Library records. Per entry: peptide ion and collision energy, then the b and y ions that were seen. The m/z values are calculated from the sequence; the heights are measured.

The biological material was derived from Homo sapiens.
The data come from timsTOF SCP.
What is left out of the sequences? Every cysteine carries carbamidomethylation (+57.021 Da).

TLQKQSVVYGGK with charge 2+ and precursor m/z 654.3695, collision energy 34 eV
#1 204.134(59.4%) = y2
#2 215.139(57.4%) = b2
#3 261.156(61.4%) = y3
#4 343.198(100.0%) = b3
#5 424.219(95.1%) = y4
#6 471.293(22.8%) = b4
#7 523.287(43.6%) = y5
#8 599.351(40.6%) = b5
#9 622.356(39.6%) = y6
#10 686.383(57.4%) = b6
#11 709.388(41.6%) = y7
#12 785.452(68.3%) = b7
#13 837.446(65.3%) = y8
#14 884.520(8.9%) = b8
#15 965.541(30.7%) = y9

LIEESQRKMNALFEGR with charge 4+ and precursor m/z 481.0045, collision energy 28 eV
#1 232.140(85.2%) = y2
#2 361.183(64.8%) = y3
#3 469.232(61.1%) = y8^2
#4 508.251(100.0%) = y4
#5 611.330(38.0%) = y10^2
#6 692.373(55.6%) = y6
#7 718.875(37.0%) = y12^2
#8 806.416(36.1%) = y7
#9 847.918(49.1%) = y14^2

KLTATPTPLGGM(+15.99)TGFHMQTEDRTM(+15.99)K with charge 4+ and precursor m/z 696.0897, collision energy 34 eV
#1 306.689(63.0%) = b6^2
#2 343.234(40.2%) = b3
#3 357.213(100.0%) = b7^2
#4 395.196(46.5%) = y3
#5 414.271(49.6%) = b4
#6 515.319(41.7%) = b5
#7 551.297(43.3%) = y4
#8 612.372(37.8%) = b6
#9 713.419(52.0%) = b7
#10 745.390(71.6%) = b15^2
#11 748.835(81.9%) = y12^2
#12 795.367(18.1%) = y6
#13 872.876(52.7%) = y14^2
#14 896.414(16.5%) = y7
#15 929.898(55.1%) = y16^2
#16 986.440(89.0%) = y17^2
#17 1085.490(23.6%) = y19^2

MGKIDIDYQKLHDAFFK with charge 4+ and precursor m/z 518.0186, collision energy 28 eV
#1 221.128(63.1%) = y3^2
#2 294.181(44.7%) = y2
#3 317.164(73.0%) = b3
#4 382.690(75.2%) = y6^2
#5 430.248(31.9%) = b4
#6 441.250(31.9%) = y3
#7 503.279(63.8%) = y8^2
#8 512.287(21.3%) = y4
#9 545.275(82.3%) = b5
#10 567.309(28.4%) = y9^2
#11 596.805(100.0%) = b10^2
#12 627.314(63.8%) = y5
#13 648.840(41.1%) = y10^2
#14 658.359(32.6%) = b6
#15 706.354(42.6%) = y11^2
#16 762.896(36.9%) = y12^2
#17 764.373(65.2%) = y6
#18 773.386(27.0%) = b7
#19 820.409(38.3%) = y13^2
#20 876.951(63.1%) = y14^2
#21 877.457(41.1%) = y7
#22 936.450(29.1%) = b8
#23 969.510(47.5%) = y16^2
#24 1005.552(31.2%) = y8

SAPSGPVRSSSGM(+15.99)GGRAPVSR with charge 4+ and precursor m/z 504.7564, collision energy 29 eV
#1 262.151(93.0%) = y2
#2 371.720(87.0%) = y7^2
#3 400.230(73.0%) = y8^2
#4 458.272(69.0%) = y4
#5 502.259(100.0%) = y10^2
#6 529.309(56.0%) = y5
#7 596.304(72.0%) = b7
#8 632.807(50.0%) = y13^2
#9 710.857(57.0%) = y14^2
#10 1013.501(9.0%) = b11

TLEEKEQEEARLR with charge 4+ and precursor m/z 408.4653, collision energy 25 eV
#1 288.203(72.3%) = y2
#2 322.696(79.2%) = y5^2
#3 344.182(17.8%) = b3
#4 387.217(92.1%) = y6^2
#5 451.246(75.2%) = y7^2
#6 515.341(44.6%) = y4
#7 515.767(77.2%) = y8^2
#8 579.815(54.4%) = y9^2
#9 644.336(100.0%) = y10^2
#10 708.857(90.1%) = y11^2
#11 901.485(19.8%) = y7

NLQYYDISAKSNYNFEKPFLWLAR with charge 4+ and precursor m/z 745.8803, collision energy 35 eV
#1 228.134(23.2%) = b2
#2 356.193(55.8%) = b3
#3 359.240(40.0%) = y3
#4 451.766(53.7%) = y7^2
#5 515.813(96.8%) = y8^2
#6 519.256(37.9%) = b4
#7 545.319(44.2%) = y4
#8 653.869(81.1%) = y10^2
#9 658.404(58.9%) = y5
#10 699.338(65.3%) = b12^2
#11 792.422(68.4%) = y12^2
#12 805.472(23.2%) = y6
#13 892.960(36.8%) = y14^2
#14 902.525(61.0%) = y7
#15 997.463(31.6%) = b8
#16 1030.620(9.5%) = y8
#17 1036.042(100.0%) = y17^2
#18 1159.662(54.7%) = y9
#19 1231.629(44.2%) = y20^2

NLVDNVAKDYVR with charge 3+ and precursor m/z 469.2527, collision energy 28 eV
#1 228.134(4.3%) = b2
#2 274.187(5.3%) = y2
#3 340.690(41.6%) = y5^2
#4 376.208(29.0%) = y6^2
#5 425.743(35.3%) = y7^2
#6 437.251(100.0%) = y3
#7 482.764(18.4%) = y8^2
#8 540.278(95.2%) = y9^2
#9 552.278(33.3%) = y4
#10 556.273(21.3%) = b5
#11 589.812(80.2%) = y10^2
#12 680.373(34.8%) = y5
#13 751.410(38.6%) = y6
#14 850.478(23.2%) = y7
#15 964.521(11.6%) = y8
#16 1079.548(17.9%) = y9

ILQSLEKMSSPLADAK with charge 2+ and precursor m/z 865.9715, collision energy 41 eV
#1 333.177(77.6%) = y3
#2 404.214(48.3%) = y4
#3 442.266(63.8%) = b4
#4 517.298(67.2%) = y5
#5 555.350(39.6%) = b5
#6 614.351(93.1%) = y6
#7 684.393(77.6%) = b6
#8 919.455(100.0%) = y9
#9 1030.560(44.8%) = b9
#10 1176.593(91.4%) = y11

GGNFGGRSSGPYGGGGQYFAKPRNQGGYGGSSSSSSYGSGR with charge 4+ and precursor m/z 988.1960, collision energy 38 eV
#1 559.739(100.0%) = y12^2
#2 654.789(79.5%) = b15^2
#3 713.321(45.5%) = y7
#4 747.329(83.0%) = b17^2
#5 902.395(68.2%) = b19^2
#6 974.417(51.1%) = y10
#7 1137.507(10.2%) = b12

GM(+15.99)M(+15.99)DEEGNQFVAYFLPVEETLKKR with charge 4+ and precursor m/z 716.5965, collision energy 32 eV
#1 303.214(43.9%) = y2
#2 352.100(27.7%) = b3
#3 431.309(78.4%) = y3
#4 452.267(52.1%) = y7^2
#5 467.126(25.0%) = b4
#6 501.801(44.6%) = y8^2
#7 544.393(41.2%) = y4
#8 550.327(100.0%) = y9^2
#9 596.169(39.2%) = b5
#10 606.869(75.0%) = y10^2
#11 645.441(29.1%) = y5
#12 680.403(39.2%) = y11^2
#13 725.212(27.7%) = b6
#14 761.935(45.9%) = y12^2
#15 774.483(12.2%) = y6
#16 782.233(31.1%) = b7
#17 797.454(53.4%) = y13^2
#18 846.988(40.6%) = y14^2
#19 903.526(8.1%) = y7
#20 920.522(45.3%) = y15^2
#21 1002.594(12.8%) = y8
#22 1024.335(14.9%) = b9
#23 1099.647(30.4%) = y9

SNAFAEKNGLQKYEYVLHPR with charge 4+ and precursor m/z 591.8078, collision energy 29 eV
#1 202.082(91.3%) = b2
#2 272.172(100.0%) = y2
#3 273.119(33.7%) = b3
#4 409.231(60.0%) = y3
#5 491.225(78.8%) = b5
#6 522.315(58.7%) = y4
#7 621.383(75.0%) = y5
#8 644.836(13.7%) = b12^2
#9 784.446(30.0%) = y6
#10 913.489(28.8%) = y7
#11 937.500(83.7%) = y15^2
#12 1076.552(41.3%) = y8